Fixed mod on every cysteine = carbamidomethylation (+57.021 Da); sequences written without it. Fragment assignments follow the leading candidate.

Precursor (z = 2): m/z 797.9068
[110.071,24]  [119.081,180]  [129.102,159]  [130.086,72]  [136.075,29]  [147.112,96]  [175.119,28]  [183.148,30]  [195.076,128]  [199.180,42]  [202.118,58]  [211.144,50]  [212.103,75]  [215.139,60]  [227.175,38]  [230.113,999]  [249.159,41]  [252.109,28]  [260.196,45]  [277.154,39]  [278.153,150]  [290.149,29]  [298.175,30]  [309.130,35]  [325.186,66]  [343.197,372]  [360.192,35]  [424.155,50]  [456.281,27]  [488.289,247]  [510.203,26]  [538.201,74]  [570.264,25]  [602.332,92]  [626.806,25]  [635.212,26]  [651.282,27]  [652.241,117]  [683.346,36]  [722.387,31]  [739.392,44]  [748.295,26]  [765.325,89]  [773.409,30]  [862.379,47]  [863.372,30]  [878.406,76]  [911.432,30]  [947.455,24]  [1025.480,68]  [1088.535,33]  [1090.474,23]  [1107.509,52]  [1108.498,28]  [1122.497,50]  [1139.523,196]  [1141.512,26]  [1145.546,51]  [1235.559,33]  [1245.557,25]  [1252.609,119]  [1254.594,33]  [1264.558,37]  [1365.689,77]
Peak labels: 110.071: imm(H), 129.102: y_1-H2O, 130.086: y_1-NH3, 147.112: y_1, 183.148: internal-PL-CO, 199.180: internal-LL-CO, 202.118: a_2, 211.144: internal-PL, 212.103: b_2-H2O, 227.175: internal-LL, 230.113: b_2, 252.109: internal-HN, 278.153: y_2, 309.130: internal-GHN, 325.186: b_3-H2O, 343.197: b_3, 424.155: internal-NDGH, 456.281: b_4, 488.289: y_4, 570.264: y_10^2, 602.332: y_5, 626.806: y_11^2, 683.346: y_12^2, 739.392: y_6, 911.432: y_8, 1025.480: y_9, 1107.509: b_10, 1122.497: y_10-NH3, 1139.523: y_10, 1252.609: y_11, 1365.689: y_12
Suggested sequence: TQLLNNDGHNPLMK
Estimated confidence: high, 99%
Modified residues: none | Chemical formula: C67H111N21O22S | Share of listed intensity explained: 69% | Protein's organism: Homo sapiens | Neutral mass: 1593.799 Da

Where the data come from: Sample from Homo sapiens. Sample conditions: clinical group: histologically normal; time: adult; material: B cells; extract: basic reversed-phase peptide fractionation; method: basic reversed-phase fractionation, LTQ Orbitrap Elite; fraction: 11. The protein sample was treated with trypsin for digestion. Acquired with HCD fragmentation.